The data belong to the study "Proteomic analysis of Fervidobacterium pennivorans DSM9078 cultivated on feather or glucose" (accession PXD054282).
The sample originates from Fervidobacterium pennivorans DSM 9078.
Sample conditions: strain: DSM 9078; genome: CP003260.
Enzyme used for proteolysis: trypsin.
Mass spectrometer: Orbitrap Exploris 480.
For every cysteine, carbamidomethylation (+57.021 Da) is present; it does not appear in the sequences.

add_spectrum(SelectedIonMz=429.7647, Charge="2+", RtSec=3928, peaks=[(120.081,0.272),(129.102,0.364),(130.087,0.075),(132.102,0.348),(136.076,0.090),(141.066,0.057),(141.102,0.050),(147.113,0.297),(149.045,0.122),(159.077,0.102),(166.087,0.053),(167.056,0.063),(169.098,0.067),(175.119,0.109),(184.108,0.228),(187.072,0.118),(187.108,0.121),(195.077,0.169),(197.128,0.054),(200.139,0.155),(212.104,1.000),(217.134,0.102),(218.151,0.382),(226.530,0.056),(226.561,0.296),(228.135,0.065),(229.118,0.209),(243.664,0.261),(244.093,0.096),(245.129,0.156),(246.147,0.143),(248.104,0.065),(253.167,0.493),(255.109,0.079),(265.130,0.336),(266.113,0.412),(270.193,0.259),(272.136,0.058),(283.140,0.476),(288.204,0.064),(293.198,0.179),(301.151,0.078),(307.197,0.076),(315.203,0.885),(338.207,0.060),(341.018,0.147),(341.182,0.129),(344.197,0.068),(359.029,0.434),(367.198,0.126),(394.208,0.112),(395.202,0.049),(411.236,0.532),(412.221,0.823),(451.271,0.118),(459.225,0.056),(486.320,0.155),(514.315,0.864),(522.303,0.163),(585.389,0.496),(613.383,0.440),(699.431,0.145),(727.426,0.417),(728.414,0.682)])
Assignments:
514.315	b4
728.414	y6-17
585.389	a5
253.167	b2-17
613.383	b5
727.426	b6
132.102	y1
120.081	immonium F
270.193	b2
229.118	y2-17
486.320	a4
699.431	a6
246.147	y2
307.197	b5^2
344.197	internal PFV
228.135	y2-18
Best hit: IRPFVNL (95%)
Elemental formula: C41H67N11O9
Mass error: +2.9 ppm
Observed mass: 857.515 Da
Peptide ends: one end was not made by the enzyme
Stretches of unproven order: I1-R2, P3-F4